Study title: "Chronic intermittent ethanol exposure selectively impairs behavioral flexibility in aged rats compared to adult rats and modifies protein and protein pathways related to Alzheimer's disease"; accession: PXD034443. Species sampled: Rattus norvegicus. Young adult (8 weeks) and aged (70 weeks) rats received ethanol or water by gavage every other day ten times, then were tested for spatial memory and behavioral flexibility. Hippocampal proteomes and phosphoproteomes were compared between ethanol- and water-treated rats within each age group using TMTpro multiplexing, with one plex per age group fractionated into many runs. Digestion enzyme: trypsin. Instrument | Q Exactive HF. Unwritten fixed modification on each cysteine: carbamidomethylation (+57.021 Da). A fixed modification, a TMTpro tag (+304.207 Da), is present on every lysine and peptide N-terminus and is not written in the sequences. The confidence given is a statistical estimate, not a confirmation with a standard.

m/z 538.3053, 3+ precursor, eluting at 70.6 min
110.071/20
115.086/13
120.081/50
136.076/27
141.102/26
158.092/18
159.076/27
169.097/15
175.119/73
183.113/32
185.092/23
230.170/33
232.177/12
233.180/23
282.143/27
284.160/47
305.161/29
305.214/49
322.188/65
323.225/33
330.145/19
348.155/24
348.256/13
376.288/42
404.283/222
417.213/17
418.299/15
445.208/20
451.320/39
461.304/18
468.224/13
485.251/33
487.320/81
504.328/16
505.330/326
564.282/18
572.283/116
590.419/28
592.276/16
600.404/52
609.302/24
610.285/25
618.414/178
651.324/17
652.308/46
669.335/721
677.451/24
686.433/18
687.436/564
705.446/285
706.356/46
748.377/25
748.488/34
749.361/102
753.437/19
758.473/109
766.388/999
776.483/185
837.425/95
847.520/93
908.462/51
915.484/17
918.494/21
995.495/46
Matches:
1. VTLSAAPPSYFR [0.99]
Calculated mass: 1611.8945 Da
Observed mass: 1611.894 Da
Identified fragments: {"immonium F": 120.081, "immonium Y": 136.076, "internal AP-CO": 141.102, "y1-NH3+": 158.092, "internal SA": 159.076, "internal AP": 169.097, "y1+": 175.119, "internal PS": 185.092, "internal PPS": 282.143, "y2-NH3+": 305.161, "intact tag": 305.214, "y2+": 322.188, "internal PSY-H2O": 330.145, "internal PSY": 348.155, "a1+": 376.288, "b1+": 404.283, "internal PPSY": 445.208, "y3-NH3+": 468.224, "y3+": 485.251, "b2-H2O+": 487.320, "b2+": 505.330, "y4+": 572.283, "a3+": 590.419, "internal PPSYF": 592.276, "b3-H2O+": 600.404, "b3+": 618.414, "y5-H2O+": 651.324, "y5-NH3+": 652.308, "y5+": 669.335, "a4+": 677.451, "b4-H2O+": 687.436, "b4+": 705.446, "y6-H2O+": 748.377, "a5+": 748.488, "y6-NH3+": 749.361, "b5-H2O+": 758.473, "y6+": 766.388, "b5+": 776.483, "y7+": 837.425, "b6+": 847.520, "y8+": 908.462, "y9+": 995.495}